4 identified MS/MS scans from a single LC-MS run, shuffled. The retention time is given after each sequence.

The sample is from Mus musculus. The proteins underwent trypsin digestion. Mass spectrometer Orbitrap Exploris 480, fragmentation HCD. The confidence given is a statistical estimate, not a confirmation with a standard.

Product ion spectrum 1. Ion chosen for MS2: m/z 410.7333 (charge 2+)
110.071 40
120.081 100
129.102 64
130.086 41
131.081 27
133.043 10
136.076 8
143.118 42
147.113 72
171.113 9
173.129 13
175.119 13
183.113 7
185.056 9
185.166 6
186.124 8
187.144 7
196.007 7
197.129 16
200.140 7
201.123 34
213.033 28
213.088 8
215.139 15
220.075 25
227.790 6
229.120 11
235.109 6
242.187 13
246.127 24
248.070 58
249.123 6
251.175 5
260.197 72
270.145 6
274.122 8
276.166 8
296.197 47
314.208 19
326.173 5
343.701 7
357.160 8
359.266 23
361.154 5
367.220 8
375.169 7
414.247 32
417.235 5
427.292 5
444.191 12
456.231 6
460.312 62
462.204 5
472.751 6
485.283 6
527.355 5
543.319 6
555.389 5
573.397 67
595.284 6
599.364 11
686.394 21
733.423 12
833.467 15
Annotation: {"y1 +K": 147.113, "y2 +L": 260.197, "y3 +V": 359.266, "y4 +T": 460.312, "y5 +I": 573.397, "y6 +C(cam)": 733.423, "y6²⁺": 367.220, "b2 +SC(cam)": 248.070, "b3 +I": 361.154, "b4 +T": 462.204, "y1-H2O": 129.102, "y1-NH3": 130.086, "y2-H2O": 242.187, "y5-H2O": 555.389, "b4-H2O": 444.191, "a2": 220.075, "internal ITV-H2O": 296.197, "internal ITV": 314.208, "internal C(cam)IT-H2O": 357.160, "internal C(cam)IT": 375.169, "internal ITVL": 427.292, "imm(C(cam))": 133.043}
Assignment: SC(cam)ITVLK (99%)
Apparently also in the isolation window: GIVEFSGKPAAR (3+), giving b2 171.113, y1 175.119, y4 414.247, y6 599.364, y7 686.394, y8 833.467
RT: 64.2 min

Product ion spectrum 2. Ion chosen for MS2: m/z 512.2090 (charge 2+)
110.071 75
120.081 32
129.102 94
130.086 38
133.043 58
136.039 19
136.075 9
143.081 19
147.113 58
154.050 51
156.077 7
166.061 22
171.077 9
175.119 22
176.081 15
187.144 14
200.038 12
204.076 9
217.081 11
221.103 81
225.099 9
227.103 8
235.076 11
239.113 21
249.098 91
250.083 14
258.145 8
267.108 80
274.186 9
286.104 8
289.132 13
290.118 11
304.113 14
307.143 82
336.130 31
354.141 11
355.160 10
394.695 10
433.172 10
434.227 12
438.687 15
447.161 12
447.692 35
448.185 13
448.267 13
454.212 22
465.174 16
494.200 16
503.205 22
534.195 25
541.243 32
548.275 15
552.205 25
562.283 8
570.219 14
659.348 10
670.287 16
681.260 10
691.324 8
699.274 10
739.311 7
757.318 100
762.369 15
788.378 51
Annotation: {"y1 +K": 147.113, "y2 +C(cam)": 307.143, "y3 +F": 454.212, "y4 +S": 541.243, "y5 +E": 670.287, "y6 +S": 757.318, "y7²⁺ +H": 447.692, "b2 +EH": 267.108, "b3 +S": 354.141, "b5 +ES": 570.219, "y1-H2O": 129.102, "y1-NH3": 130.086, "y2-H2O": 289.132, "y2-NH3": 290.118, "y6-H2O": 739.311, "y7-H2O²⁺": 438.687, "b2-H2O": 249.098, "b3-H2O": 336.130, "b4-H2O": 465.174, "b5-H2O": 552.205, "b6-H2O": 699.274, "a2": 239.113, "p-H2O²⁺": 503.205, "internal SE": 217.081, "internal HS": 225.099, "internal SES-H2O": 286.104, "internal SES": 304.113, "imm(H)": 110.071, "imm(F)": 120.081, "imm(C(cam))": 133.043}
Assignment: EHSESFC(cam)K (90%)
RT: 33.4 min

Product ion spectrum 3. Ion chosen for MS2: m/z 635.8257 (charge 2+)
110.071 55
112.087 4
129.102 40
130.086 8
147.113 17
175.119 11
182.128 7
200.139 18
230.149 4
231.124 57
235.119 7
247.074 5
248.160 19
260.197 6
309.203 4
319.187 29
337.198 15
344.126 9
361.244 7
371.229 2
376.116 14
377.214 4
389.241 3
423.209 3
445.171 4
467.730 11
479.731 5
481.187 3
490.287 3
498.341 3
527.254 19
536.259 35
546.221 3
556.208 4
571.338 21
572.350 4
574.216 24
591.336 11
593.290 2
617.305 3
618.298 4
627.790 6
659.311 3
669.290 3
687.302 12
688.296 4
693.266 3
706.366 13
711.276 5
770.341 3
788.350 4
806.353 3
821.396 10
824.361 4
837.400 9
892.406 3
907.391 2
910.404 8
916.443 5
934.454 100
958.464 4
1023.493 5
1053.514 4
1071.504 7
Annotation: {"y1 +K": 147.113, "y2 +T": 248.160, "y3 +I": 361.244, "y4 +E": 490.287, "y5 +T": 591.336, "y6 +D": 706.366, "y7 +M": 837.400, "y8 +P": 934.454, "y8²⁺": 467.730, "y9 +H": 1071.504, "y9²⁺": 536.259, "b2 +AK": 200.139, "b3 +H": 337.198, "b8": 910.404, "b9 +I": 1023.493, "y1-H2O": 129.102, "y1-NH3": 130.086, "y2-H2O": 230.149, "y8-H2O": 916.443, "y9-H2O²⁺": 527.254, "b2-H2O": 182.128, "b3-H2O": 319.187, "a3": 309.203, "internal HP": 235.119, "internal MD": 247.074, "internal PMD": 344.126, "internal PMDT": 445.171, "internal HPMD": 481.187, "internal PMDTE": 574.216, "internal PMDTEI": 687.302, "imm(H)": 110.071}
Assignment: AKHPMDTEITK (99%)
RT: 38.9 min

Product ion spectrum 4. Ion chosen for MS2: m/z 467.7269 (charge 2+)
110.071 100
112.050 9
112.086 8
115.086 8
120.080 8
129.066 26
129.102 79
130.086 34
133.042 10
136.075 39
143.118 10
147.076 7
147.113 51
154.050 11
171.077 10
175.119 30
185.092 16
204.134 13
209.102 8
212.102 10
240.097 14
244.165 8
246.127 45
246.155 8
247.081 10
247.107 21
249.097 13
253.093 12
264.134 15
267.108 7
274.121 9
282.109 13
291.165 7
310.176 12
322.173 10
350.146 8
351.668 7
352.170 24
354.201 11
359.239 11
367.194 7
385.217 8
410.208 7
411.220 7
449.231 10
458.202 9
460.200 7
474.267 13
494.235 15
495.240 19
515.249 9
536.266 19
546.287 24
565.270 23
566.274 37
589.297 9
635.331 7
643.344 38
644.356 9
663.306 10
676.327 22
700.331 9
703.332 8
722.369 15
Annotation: {"y1 +K": 147.113, "y2 +G": 204.134, "y3 +S": 291.165, "y5 +SA": 449.231, "y6 +S": 536.266, "y7 +V": 635.331, "y8 +S": 722.369, "y9²⁺ +P": 410.208, "y1-H2O": 129.102, "y1-NH3": 130.086, "b3-H2O": 282.109, "a2": 185.092}
Assignment: DPSVSSASGK (99%)
RT: 35.2 min